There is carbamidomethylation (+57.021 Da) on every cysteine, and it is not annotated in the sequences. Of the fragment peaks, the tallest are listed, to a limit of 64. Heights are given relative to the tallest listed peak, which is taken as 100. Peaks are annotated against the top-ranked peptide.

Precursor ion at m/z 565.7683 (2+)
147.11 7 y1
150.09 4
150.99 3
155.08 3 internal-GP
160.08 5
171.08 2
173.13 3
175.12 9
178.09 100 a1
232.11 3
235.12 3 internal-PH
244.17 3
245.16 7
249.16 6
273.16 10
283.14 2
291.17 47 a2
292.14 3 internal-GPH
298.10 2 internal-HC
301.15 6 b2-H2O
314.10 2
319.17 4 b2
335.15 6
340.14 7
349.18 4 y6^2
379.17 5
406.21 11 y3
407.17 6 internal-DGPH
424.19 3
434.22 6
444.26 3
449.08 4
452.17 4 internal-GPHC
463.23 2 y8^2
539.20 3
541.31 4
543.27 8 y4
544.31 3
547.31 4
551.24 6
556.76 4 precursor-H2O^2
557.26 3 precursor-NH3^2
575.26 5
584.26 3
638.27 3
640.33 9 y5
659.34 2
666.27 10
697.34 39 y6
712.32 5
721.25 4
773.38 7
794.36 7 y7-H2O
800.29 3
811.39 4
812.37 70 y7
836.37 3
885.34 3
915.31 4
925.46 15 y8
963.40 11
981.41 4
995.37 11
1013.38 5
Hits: {"[Acetyl]-YIDGPHCVK": 0.99}
Modified residues: acetylation on the N-terminus
Calculated monoisotopic mass: 1129.5226 Da
Residues whose order the peaks leave open: C7-V8

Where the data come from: Sample organism: Homo sapiens. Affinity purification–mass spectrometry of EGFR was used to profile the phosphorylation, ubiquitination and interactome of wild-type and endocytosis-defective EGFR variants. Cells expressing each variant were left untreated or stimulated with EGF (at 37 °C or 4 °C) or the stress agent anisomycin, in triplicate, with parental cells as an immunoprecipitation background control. Acquired with HCD fragmentation.